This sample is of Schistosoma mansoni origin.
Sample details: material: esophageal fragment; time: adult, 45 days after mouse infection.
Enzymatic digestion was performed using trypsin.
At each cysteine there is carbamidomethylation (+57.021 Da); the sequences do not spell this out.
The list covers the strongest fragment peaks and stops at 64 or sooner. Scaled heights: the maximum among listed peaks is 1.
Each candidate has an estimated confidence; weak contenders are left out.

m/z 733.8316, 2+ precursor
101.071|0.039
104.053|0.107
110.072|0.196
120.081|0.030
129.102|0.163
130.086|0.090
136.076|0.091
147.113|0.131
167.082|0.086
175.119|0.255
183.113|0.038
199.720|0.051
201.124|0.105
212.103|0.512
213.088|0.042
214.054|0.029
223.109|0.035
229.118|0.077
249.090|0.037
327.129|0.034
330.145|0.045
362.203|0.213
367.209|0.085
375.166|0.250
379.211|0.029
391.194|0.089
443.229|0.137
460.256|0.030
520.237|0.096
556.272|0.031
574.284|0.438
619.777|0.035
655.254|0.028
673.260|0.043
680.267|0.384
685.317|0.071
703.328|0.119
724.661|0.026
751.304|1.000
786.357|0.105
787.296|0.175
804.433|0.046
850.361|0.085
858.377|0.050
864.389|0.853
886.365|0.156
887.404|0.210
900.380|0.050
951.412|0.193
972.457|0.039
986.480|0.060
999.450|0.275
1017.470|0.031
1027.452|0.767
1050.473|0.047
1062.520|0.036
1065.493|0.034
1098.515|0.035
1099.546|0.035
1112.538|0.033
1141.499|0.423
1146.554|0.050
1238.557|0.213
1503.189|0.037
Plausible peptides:
#1 IDPNYLACETDR (99%)
PTMs: only the fixed ones
Elemental formula: C61H95N17O23S
Calculated monoisotopic mass: 1465.6507 Da
Bonds covered: 9 of 11
Protein match: Choline dehydrogenase (A0A5K4F0H9)
Protein positions: 468-479
Protein's organism: Schistosoma mansoni
Precursor neutral mass: 1465.649 Da
Stretches of unproven order: I1-D2, T10-D11
Marked peaks: 136.08 = Y immonium, 175.12 = y1, 201.12 = a2, 212.10 = internal-PN, 213.09 = internal-DP, 229.12 = b2, 327.13 = internal-DPN, 375.17 = internal-PNY, 391.19 = y3, 520.24 = y4, 619.78 = y10++, 680.27 = y5, 751.30 = y6, 864.39 = y7, 1027.45 = y8, 1141.50 = y9, 1238.56 = y10